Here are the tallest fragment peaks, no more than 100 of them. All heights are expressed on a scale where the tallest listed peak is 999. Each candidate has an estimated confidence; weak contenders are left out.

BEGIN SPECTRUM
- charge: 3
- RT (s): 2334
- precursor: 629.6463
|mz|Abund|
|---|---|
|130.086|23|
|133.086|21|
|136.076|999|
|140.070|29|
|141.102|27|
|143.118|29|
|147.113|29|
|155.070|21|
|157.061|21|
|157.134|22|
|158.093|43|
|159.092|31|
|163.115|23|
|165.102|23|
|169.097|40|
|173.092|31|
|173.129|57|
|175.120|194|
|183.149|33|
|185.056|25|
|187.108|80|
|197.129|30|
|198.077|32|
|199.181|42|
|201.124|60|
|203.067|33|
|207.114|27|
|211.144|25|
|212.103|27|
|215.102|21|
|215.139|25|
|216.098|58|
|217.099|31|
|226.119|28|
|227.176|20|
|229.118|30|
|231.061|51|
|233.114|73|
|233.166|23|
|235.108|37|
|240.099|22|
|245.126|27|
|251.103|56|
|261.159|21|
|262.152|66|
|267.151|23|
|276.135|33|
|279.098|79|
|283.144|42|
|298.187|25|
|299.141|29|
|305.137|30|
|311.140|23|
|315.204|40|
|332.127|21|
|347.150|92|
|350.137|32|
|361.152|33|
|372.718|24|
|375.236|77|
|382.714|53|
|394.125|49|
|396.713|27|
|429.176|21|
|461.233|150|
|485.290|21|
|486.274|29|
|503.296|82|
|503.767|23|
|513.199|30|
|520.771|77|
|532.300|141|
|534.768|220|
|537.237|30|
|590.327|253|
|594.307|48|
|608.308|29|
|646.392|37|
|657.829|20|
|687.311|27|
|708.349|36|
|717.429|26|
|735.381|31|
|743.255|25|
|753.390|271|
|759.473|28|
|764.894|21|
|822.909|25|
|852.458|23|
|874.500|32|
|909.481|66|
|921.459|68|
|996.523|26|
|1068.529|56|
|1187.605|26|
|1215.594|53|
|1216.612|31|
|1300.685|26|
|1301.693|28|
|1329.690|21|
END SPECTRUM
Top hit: [+27.9949]-LRPHPYEFFLYYDV
P(correct): 85%
Other candidates: other [15%]
Precursor mass error: +7.0 ppm | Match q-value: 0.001 | Organism: Nitrospira moscoviensis
Peak labels: 136.076 is immonium Y, 534.768 is b(8)²⁺, 461.233 is b(7)²⁺, 532.300 is b(4), 233.114 is y(2), 921.459 is b(7), 1068.529 is b(8), 1215.594 is b(9), 537.237 is internal-PYEF, 608.308 is b(9)²⁺, 396.713 is b(6)²⁺, 1187.605 is a(9), 298.187 is b(2), 215.102 is y(2)-H2O

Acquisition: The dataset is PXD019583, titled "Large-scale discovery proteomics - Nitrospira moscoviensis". This sample is of Nitrospira moscoviensis origin. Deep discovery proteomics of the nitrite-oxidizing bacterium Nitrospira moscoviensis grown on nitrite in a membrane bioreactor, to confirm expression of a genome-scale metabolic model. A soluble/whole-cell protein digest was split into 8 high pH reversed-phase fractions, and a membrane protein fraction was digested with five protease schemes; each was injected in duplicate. The enzyme used for digestion was trypsin. The instrument was Q Exactive.